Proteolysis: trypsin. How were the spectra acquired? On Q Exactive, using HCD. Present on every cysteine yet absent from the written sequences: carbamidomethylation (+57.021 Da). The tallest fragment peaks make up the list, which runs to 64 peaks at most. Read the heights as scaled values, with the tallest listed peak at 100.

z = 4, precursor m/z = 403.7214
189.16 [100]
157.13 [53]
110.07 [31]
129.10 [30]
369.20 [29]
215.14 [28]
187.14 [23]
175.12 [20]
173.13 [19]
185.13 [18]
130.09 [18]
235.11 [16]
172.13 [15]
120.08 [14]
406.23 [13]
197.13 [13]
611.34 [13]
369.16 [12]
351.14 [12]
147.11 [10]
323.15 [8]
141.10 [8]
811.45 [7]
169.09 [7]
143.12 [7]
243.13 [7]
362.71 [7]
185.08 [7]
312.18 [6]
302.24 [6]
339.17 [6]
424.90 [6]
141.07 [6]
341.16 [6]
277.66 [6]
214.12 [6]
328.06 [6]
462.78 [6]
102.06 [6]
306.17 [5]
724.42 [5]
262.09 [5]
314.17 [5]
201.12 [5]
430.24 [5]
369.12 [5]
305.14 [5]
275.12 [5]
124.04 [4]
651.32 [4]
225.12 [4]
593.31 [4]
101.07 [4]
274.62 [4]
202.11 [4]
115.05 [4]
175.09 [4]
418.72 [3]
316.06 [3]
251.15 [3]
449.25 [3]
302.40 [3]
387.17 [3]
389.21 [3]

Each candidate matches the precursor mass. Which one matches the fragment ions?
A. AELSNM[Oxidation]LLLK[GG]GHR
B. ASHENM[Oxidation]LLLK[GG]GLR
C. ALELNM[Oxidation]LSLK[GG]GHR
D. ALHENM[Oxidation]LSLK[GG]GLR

Best fit: C
The matched b and y ions number 8 for A, 1 for B, 13 for C and 2 for D.

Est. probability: 99%
Interpreted peaks: {"102.06": "immonium E", "110.07": "immonium H", "157.13": "a2+", "175.12": "y1+", "185.13": "b2+", "306.17": "y4++", "312.18": "y2+", "314.17": "b3+", "362.71": "y5++", "369.20": "y3+", "406.23": "y6++", "462.78": "y7++", "593.31": "y9++", "611.34": "y4+", "724.42": "y5+", "811.45": "y6+"}